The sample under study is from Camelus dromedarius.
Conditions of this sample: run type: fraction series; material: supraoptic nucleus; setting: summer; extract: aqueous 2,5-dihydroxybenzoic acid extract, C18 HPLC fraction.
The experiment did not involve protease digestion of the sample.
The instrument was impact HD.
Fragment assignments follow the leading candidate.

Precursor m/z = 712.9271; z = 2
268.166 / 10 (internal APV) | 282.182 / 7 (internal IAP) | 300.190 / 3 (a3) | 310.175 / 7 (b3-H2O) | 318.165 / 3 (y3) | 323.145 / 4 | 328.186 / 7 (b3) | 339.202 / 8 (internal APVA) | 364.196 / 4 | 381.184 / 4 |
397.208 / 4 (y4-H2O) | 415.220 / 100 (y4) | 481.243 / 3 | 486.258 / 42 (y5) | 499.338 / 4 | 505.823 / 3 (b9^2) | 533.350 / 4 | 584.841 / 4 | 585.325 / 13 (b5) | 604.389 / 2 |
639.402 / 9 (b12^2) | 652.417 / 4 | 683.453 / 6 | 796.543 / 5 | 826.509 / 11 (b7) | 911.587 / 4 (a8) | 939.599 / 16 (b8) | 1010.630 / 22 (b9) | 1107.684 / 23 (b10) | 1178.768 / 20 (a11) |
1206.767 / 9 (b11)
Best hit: (+42.01)-ATLKEKLIAPVAE (confident, 98%)
Calculated monoisotopic mass: 1423.8286 Da; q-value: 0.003; Neutral mass: 1423.840 Da; Stretches of unproven order: A1-L3, K4-E5, K6-L7